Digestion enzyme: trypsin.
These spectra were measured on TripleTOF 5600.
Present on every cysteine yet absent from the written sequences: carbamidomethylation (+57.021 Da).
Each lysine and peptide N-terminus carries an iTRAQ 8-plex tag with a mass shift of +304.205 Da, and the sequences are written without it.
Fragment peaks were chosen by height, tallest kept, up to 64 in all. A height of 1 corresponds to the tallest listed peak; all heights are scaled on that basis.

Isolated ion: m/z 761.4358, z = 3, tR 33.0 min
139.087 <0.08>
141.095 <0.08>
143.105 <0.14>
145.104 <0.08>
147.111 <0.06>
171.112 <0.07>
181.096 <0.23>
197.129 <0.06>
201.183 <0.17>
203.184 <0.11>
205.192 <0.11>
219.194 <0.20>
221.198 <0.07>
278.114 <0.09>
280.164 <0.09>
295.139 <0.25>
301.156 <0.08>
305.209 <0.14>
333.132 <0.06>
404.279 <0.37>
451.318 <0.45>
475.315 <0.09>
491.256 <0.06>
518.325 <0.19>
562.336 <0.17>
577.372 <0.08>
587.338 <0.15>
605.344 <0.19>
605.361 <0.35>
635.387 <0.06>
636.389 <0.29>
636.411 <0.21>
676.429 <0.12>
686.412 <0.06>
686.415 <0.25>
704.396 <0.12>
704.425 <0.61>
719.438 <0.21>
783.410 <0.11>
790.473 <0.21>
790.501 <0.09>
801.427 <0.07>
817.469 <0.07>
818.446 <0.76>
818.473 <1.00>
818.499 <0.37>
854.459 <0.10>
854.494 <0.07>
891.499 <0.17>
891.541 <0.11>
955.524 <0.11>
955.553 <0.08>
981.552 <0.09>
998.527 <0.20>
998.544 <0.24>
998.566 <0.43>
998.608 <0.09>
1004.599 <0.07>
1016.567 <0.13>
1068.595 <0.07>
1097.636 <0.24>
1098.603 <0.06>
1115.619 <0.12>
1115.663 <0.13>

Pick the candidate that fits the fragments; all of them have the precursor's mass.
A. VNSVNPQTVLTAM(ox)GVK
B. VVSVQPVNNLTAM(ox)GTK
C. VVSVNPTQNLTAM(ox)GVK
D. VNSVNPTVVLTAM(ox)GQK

(D)

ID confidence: confident
Ion assignments: y1+ 451.318 | y3+ 636.389 | y5+ 854.459 | y6+ 955.524 | y7+ 1068.595 | b1+ 404.279 | b2+ 518.325 | b3+ 605.361 | b4+ 704.425 | b5+ 818.473 | b7+ 1016.567 | b8+ 1115.619 | y4-CH4SO+ 719.438 | y7-CH4SO+ 1004.599 | b3-H2O+ 587.338 | b4-H2O+ 686.415 | b5-NH3+ 801.427 | b7-H2O+ 998.566 | b8-H2O+ 1097.636 | b8-NH3+ 1098.603 | a3+ 577.372 | a4+ 676.429 | a5+ 790.473